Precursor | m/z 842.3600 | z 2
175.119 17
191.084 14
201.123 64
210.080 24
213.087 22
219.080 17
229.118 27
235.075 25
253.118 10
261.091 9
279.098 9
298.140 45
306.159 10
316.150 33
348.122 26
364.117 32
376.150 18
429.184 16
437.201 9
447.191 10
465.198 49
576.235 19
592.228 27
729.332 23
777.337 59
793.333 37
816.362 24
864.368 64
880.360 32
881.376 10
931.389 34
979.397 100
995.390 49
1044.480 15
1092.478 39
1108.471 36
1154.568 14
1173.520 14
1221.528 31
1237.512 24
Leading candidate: DISMEIDSPENM[+15.9949]MR, 0.45; or DISM[+15.9949]EIDSPENMMR, 0.40; or other, 0.15
Protein: Coiled-coil domain-containing protein 6 (CCDC6, Q16204)
Position in protein: 247-260
Neutral mass: 1682.705 Da
Fragment matches (best match):
175.119 17 y1
191.084 14 ?
201.123 64 a2
210.080 24 ?
213.087 22 ?
219.080 17 ?
229.118 27 b2
235.075 25 ?
253.118 10 ?
261.091 9 ?
279.098 9 ?
298.140 45 b3-H2O
306.159 10 y2
316.150 33 b3
348.122 26 int. SME
364.117 32 ?
376.150 18 ?
429.184 16 b4-H2O
437.201 9 ?
447.191 10 b4
465.198 49 ?
576.235 19 b5
592.228 27 ?
729.332 23 y6-CH4SO
777.337 59 ?
793.333 37 y6
816.362 24 y7-CH4SO
864.368 64 ?
880.360 32 y7
881.376 10 ?
931.389 34 y8-CH4SO
979.397 100 ?
995.390 49 y8
1044.480 15 y9-CH4SO
1092.478 39 ?
1108.471 36 y9
1154.568 14 ?
1173.520 14 y10-CH4SO
1221.528 31 ?
1237.512 24 y10

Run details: The material is from Homo sapiens. Digestion was done with trypsin. Dissociation method: HCD.